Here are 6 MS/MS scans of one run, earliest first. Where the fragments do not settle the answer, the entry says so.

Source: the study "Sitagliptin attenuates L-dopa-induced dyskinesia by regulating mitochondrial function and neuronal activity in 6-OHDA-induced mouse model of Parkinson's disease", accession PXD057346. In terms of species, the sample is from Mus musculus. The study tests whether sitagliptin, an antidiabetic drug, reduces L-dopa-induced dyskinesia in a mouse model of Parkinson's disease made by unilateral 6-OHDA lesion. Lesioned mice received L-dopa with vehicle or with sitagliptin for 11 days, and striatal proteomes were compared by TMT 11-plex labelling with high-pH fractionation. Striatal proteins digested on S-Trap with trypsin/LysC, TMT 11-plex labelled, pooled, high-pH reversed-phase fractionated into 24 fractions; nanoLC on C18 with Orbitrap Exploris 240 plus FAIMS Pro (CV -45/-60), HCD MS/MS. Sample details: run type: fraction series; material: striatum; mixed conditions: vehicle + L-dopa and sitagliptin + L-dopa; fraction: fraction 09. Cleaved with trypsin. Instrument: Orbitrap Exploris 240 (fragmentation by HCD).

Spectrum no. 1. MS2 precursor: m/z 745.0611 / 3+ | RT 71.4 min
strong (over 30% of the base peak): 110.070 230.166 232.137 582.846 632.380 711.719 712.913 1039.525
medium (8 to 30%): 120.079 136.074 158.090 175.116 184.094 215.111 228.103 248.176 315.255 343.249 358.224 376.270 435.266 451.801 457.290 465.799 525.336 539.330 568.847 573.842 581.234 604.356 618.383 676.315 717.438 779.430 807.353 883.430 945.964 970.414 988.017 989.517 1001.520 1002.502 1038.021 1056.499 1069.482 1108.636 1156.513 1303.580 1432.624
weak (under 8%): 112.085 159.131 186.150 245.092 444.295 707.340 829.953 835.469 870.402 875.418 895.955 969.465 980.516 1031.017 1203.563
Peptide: (+229.16)-LTK(+229.16)EFSVYMTK(+100.02)DGR (confidence 90%)
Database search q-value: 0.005
From protein: Aspartate aminotransferase, mitochondrial (Got2, P05202)
Protein positions: 394-407
Precursor neutral mass: 2232.161 Da
Fragment matches: {"232.137": "y2", "230.166": "tag ion", "582.846": "b6^2", "632.380": "b7^2", "136.074": "imm. Y", "120.079": "imm. F", "175.116": "y1", "970.414": "y7", "539.330": "b5^2", "465.799": "b4^2", "807.353": "y6", "1156.513": "y9", "779.430": "b9^2", "1303.580": "y10", "343.249": "b1", "945.964": "y13^2", "457.290": "b4-NH3^2", "315.255": "a1", "158.090": "y1-NH3", "1001.520": "b12^2", "1432.624": "y11", "215.111": "y2-NH3", "676.315": "y5", "573.842": "b6-H2O^2", "1069.482": "y8", "112.085": "imm. R-NH3", "444.295": "b2", "829.953": "b10^2"}

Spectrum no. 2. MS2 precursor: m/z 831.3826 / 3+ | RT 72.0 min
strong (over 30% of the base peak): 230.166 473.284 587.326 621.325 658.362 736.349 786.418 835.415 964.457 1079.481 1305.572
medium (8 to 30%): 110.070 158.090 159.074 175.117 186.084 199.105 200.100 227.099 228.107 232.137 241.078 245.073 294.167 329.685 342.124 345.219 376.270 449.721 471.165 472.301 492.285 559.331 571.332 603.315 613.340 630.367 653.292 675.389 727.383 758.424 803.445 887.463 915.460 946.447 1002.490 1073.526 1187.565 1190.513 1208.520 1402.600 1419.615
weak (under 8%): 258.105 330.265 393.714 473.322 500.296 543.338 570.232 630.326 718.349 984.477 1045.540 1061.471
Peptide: DK(+229.16)NAQESANPEDEVDEFLGR (confidence 95%)
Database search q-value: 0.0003
From protein: Adenylate cyclase type 5 (Adcy5, P84309)
Protein positions: 704-723
Precursor neutral mass: 2491.126 Da
Fragment matches: {"1305.572": "y11", "621.325": "y5", "658.362": "b4", "587.326": "b3", "1079.481": "y9", "473.284": "b2", "736.349": "y6", "964.457": "y8", "835.415": "y7", "786.418": "b5", "230.166": "tag ion", "1187.565": "b9", "630.367": "a4", "492.285": "y4", "1208.520": "y10", "175.117": "y1", "915.460": "b6", "1002.490": "b7", "294.167": "b3^2", "232.137": "y2", "1073.526": "b8", "199.105": "int PE-CO", "471.165": "int PEDE", "1419.615": "y12", "227.099": "int PE", "186.084": "int NA", "946.447": "y8-H2O", "342.124": "int PED", "758.424": "a5", "1190.513": "y10-H2O", "245.073": "int ED", "472.301": "int K(+229.16)N", "603.315": "y5-H2O", "158.090": "y1-NH3", "653.292": "y11^2", "329.685": "b4^2", "345.219": "y3", "159.074": "int SA", "887.463": "a6", "1402.600": "y12-NH3", "559.331": "a3", "200.100": "int AQ", "449.721": "b6-NH3^2", "393.714": "b5^2", "543.338": "int K(+229.16)NA", "1061.471": "y9-H2O", "570.232": "int PEDEV", "258.105": "int QE", "984.477": "b7-H2O"}

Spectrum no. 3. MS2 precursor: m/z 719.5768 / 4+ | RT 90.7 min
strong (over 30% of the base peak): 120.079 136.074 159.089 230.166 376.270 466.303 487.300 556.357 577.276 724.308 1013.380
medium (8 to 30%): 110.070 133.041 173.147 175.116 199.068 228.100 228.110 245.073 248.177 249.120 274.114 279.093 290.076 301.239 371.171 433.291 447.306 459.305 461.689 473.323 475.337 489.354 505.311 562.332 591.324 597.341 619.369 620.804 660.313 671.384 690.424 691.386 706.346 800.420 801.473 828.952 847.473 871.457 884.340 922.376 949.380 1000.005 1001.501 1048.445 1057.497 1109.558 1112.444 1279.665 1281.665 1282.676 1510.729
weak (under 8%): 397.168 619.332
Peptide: (+229.16)-MSEM(+15.99)C(+57.02)EVLVYDSWEAEDPT(-18.01)K(+229.16) (confidence 85%) or anything else (confidence 15%)
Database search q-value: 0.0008
From protein: NADH dehydrogenase [ubiquinone] 1 alpha subcomplex subunit 10, mitochondrial (Ndufa10, Q99LC3)
Protein positions: 249-268
Precursor neutral mass: 2874.278 Da
Fragment matches: {"230.166": "tag ion", "556.357": "y3", "376.270": "y1", "159.089": "imm. W", "136.074": "imm. Y", "577.276": "b3", "724.308": "b4", "1013.380": "b6", "1112.444": "b7", "871.457": "y6", "884.340": "b5", "459.305": "y2", "949.380": "b6-CH4SO", "133.041": "imm. C(cam)", "671.384": "y4", "1048.445": "b7-CH4SO", "660.313": "b4-CH4SO", "800.420": "y5"}

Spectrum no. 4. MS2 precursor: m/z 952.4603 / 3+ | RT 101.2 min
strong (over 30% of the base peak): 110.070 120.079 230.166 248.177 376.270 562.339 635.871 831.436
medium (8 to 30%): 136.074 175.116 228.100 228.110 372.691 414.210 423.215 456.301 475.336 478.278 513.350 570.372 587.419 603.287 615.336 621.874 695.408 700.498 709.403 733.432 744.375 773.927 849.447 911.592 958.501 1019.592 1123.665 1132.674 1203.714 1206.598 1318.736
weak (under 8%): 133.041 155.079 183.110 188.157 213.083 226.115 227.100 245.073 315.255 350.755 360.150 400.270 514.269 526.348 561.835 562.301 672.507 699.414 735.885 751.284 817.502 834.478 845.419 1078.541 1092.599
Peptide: (+229.16)-TFHETLN(+0.98)C(+57.02)C(+57.02)GSN(+0.98)ALTTLTTTILR (confidence 85%) or (+229.16)-TFHETLNC(+57.02)C(+57.02)GSN(+0.98)ALTTLTTTILR isolated at M+1 (confidence 5%)
Deamidation and a 13C precursor both add about 1 Da.
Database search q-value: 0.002
From protein: CD81 antigen (Cd81, P35762)
Protein positions: 149-171
Precursor neutral mass: 2854.359 Da
Fragment matches, assuming the first: {"230.166": "tag ion", "110.070": "imm. H", "120.079": "imm. F", "423.215": "b5^2", "615.336": "b3", "478.278": "b2", "1132.674": "y10", "1019.592": "y9", "1318.736": "y12", "414.210": "b5-H2O^2", "958.501": "b6", "744.375": "b4", "175.116": "y1", "1203.714": "y11", "372.691": "b4^2", "817.502": "y7", "133.041": "imm. C(cam)", "845.419": "b5"}

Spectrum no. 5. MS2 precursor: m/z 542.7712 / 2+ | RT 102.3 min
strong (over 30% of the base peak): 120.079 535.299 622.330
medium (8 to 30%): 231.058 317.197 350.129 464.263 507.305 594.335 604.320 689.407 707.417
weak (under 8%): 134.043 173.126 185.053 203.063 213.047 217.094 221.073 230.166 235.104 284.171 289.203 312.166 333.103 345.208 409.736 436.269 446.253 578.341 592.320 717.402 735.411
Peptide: (+229.16)-SFASLFS(-18.01)D (confidence 80%) or (+229.16)-SFASLFSD(-18.01) (confidence 5%)
Same sequence; the site is what is uncertain.
Precursor neutral mass: 1083.528 Da
Fragment matches, assuming the first: {"120.079": "imm. F", "622.330": "b4", "535.299": "b3", "604.320": "b4-H2O", "464.263": "b2", "594.335": "a4", "350.129": "y3", "507.305": "a3", "317.197": "b1", "707.417": "a5", "436.269": "a2", "230.166": "tag ion", "717.402": "b5-H2O", "735.411": "b5", "203.063": "y2", "185.053": "y2-H2O", "289.203": "a1", "446.253": "b2-H2O", "134.043": "y1", "217.094": "int FS(-18.01)"}

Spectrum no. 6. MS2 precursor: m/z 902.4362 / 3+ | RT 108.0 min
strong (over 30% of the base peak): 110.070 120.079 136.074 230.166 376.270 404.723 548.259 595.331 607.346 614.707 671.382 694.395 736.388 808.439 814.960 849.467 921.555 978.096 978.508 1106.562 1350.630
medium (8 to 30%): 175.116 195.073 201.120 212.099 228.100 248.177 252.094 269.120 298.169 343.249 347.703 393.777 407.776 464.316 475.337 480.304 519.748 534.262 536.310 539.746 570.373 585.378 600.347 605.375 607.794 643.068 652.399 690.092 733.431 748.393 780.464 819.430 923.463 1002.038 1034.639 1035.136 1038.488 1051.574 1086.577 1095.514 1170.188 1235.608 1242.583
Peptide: (+229.16)-LHDVNN(+0.98)DGFLDEQELEALFTR (confidence 98%)
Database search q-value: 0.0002
From protein: Nucleobindin-2 (Nucb2, P81117)
Protein positions: 252-272
Precursor neutral mass: 2704.287 Da
Fragment matches: {"230.166": "tag ion", "595.331": "b3", "120.079": "imm. F", "694.395": "b4", "607.346": "y5", "808.439": "b5", "548.259": "b8^2", "849.467": "y7", "736.388": "y6", "978.508": "y8", "1350.630": "y11", "1106.562": "y9", "404.723": "b5^2", "110.070": "imm. H", "175.116": "y1", "298.169": "b3^2", "480.304": "b2", "1095.514": "b8", "539.746": "b8-NH3^2", "1235.608": "y10", "536.310": "y4", "343.249": "b1", "519.748": "b7^2", "923.463": "b6", "347.703": "b4^2", "1038.488": "b7", "1242.583": "b9"}